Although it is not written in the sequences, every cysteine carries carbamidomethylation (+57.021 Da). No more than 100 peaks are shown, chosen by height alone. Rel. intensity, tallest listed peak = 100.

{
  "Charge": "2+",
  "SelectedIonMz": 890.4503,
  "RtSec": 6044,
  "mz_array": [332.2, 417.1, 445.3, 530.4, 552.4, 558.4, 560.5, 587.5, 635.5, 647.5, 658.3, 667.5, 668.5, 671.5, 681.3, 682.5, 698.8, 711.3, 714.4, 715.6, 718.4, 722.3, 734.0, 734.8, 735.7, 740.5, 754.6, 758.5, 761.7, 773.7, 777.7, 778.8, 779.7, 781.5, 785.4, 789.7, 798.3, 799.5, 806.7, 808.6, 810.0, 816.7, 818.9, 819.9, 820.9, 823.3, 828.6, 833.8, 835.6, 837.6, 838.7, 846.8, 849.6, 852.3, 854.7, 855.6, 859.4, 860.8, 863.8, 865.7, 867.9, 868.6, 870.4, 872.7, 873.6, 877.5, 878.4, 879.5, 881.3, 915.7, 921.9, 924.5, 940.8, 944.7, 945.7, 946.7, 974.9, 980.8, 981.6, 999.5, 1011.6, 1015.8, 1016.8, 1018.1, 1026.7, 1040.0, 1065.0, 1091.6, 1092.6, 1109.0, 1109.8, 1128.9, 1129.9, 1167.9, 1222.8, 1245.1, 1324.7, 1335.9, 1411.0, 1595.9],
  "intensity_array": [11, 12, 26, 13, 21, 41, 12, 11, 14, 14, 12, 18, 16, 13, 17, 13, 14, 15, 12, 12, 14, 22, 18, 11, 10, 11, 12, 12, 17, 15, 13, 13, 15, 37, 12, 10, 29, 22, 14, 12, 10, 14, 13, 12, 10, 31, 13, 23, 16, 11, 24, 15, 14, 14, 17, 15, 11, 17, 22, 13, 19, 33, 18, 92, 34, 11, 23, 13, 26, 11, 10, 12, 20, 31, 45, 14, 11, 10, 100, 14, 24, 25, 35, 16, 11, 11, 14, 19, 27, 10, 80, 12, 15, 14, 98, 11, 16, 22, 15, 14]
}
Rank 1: IAEMIIQSLNDETHR[Label:13C(6)15N(4)], probability 99%
Modifications: a heavy SILAC label on R15
Matched intensity: 30%
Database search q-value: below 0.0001
Protein match: Polysaccharide biosynthesis protein CapD (capD, A0A0H3KA15)
Residues: 428-442
Protein's organism: Staphylococcus aureus
Precursor neutral mass: 1778.886 Da
Peak labels:
ion	m/z
y8	981.6
y10	1222.8
y9	1109.8
b5	558.4
y6	781.5
b8-H2O	868.6
y9-NH3	1092.6
b4	445.3
y11	1335.9
y4	552.4
y9-H2O	1091.6
y12++	734.0
y5	667.5
y13 or b14	1595.9
a5	530.4
b6	671.5
y7-NH3	877.5

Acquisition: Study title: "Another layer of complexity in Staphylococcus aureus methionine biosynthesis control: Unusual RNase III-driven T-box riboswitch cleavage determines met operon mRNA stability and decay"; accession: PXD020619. The biological source of the sample is Staphylococcus aureus subsp. aureus str. Newman. Proteolysis was carried out with trypsin. Peptides were fragmented with CID. Fragments were measured at unit resolution, so match them within 0.5 m/z.